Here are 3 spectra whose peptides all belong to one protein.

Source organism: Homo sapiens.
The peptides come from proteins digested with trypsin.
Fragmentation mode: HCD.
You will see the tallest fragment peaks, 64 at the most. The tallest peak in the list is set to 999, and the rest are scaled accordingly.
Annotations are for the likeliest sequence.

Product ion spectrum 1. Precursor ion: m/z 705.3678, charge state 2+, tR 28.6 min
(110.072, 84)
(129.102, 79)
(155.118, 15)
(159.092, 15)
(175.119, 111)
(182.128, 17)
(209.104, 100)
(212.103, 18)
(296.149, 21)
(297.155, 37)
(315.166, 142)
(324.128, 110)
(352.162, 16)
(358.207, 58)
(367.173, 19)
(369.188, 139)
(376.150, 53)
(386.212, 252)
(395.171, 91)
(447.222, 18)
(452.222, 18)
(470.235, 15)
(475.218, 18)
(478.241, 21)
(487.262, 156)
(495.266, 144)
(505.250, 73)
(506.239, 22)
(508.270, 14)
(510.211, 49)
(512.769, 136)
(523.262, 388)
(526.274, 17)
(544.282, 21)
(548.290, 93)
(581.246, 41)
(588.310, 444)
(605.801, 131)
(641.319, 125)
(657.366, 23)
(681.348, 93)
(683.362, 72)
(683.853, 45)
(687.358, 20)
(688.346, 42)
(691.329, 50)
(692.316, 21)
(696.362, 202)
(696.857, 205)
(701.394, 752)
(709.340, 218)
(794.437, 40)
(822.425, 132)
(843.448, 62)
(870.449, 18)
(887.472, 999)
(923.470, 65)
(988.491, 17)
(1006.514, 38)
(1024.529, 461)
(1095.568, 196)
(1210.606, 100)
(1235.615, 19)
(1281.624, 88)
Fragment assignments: 175.12 = y1, 386.21 = y3, 487.26 = y4, 588.31 = y5, 701.39 = y6, 887.47 = y7, 1095.57 = y9, 548.29 = y9²⁺, 605.80 = y10²⁺, 1281.62 = y11, 641.32 = y11²⁺, 315.17 = b3, 523.26 = b5, 709.34 = b6, 822.43 = b7, 923.47 = b8, 1024.53 = b9, 512.77 = b9²⁺, 1235.62 = b11, 369.19 = y3-NH3, 470.24 = y4-NH3, 870.45 = y7-NH3, 182.13 = b2-H2O, 297.16 = b3-H2O, 505.25 = b5-H2O, 506.24 = b5-NH3, 691.33 = b6-H2O, 692.32 = b6-NH3, 1006.51 = b9-H2O, 495.27 = a5, 681.35 = a6, 696.36 = p-H2O²⁺, 696.86 = p-NH3²⁺, 209.10 = internal AH, 212.10 = internal PN, 324.13 = internal DAH, 508.27 = internal AHWI, 510.21 = internal DAHW, 110.07 = imm H, 159.09 = imm W
Candidate sequences:
1. KADAHWITTPNR (99%)

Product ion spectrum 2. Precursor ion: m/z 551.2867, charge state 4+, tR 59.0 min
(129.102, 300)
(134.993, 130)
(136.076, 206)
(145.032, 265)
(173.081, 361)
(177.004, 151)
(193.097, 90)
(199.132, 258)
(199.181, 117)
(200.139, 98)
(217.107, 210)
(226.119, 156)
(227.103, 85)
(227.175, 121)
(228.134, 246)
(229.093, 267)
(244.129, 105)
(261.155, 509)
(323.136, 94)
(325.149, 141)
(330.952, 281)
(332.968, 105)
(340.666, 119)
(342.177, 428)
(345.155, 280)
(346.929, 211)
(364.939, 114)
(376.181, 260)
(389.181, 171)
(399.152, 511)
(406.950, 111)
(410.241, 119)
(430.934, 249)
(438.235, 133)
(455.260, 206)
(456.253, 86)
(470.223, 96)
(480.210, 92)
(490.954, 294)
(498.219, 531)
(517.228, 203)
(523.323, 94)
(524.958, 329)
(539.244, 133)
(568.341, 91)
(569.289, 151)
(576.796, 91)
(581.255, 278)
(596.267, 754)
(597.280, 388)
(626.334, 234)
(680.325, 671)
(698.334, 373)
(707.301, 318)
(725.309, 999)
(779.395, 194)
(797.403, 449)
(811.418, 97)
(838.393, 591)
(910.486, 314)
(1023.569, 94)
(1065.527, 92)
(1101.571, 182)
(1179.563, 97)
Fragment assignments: 261.16 = y2, 376.18 = y3, 539.24 = y4, 596.27 = y5, 725.31 = y6, 838.39 = y7, 1065.53 = y9, 1179.56 = y10, 498.22 = b5, 698.33 = b7, 797.40 = b8, 910.49 = b9, 1023.57 = b10, 129.10 = y1-H2O, 244.13 = y2-NH3, 707.30 = y6-H2O, 480.21 = b5-H2O, 680.33 = b7-H2O, 779.40 = b8-H2O, 470.22 = a5, 1101.57 = p²⁺, 199.18 = internal IL-CO, 200.14 = internal LN-CO, 227.10 = internal PE, 227.18 = internal IL, 228.13 = internal LN, 229.09 = internal NN, 342.18 = internal LNN, 399.15 = internal PEGD, 455.26 = internal ILNN, 136.08 = imm Y
Candidate sequences:
1. VPEGDVTVILNNLLEGYDNK (98%)

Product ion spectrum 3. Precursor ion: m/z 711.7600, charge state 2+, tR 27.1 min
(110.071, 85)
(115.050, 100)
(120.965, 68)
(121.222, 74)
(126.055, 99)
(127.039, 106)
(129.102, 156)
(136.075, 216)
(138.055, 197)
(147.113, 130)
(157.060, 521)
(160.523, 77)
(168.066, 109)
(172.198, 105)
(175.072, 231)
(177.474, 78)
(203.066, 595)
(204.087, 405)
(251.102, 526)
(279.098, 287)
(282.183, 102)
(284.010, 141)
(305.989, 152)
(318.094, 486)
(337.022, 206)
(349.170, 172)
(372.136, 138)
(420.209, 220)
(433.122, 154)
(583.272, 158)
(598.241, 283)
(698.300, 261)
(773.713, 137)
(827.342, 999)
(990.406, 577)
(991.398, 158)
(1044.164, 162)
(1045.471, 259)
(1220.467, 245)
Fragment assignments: 147.11 = y1, 349.17 = y3, 420.21 = y4, 583.27 = y5, 698.30 = y6, 827.34 = y7, 990.41 = y8, 1220.47 = y10, 203.07 = b2, 318.09 = b3, 433.12 = b4, 129.10 = y1-H2O, 175.07 = a2, 251.10 = internal DY-CO, 279.10 = internal DY, 136.08 = imm Y
Candidate sequences:
1. SDDDYEDYASN[Deamidated]K (99%)

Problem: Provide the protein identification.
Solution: Gamma-aminobutyric acid receptor subunit gamma-2 (GABRG2, P18507).

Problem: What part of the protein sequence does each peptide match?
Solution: SDDDYEDYASNK (42-53), VPEGDVTVILNNLLEGYDNK (61-80), KADAHWITTPNR (157-168).

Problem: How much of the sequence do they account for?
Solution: A total of 44 of 475 residues (9%).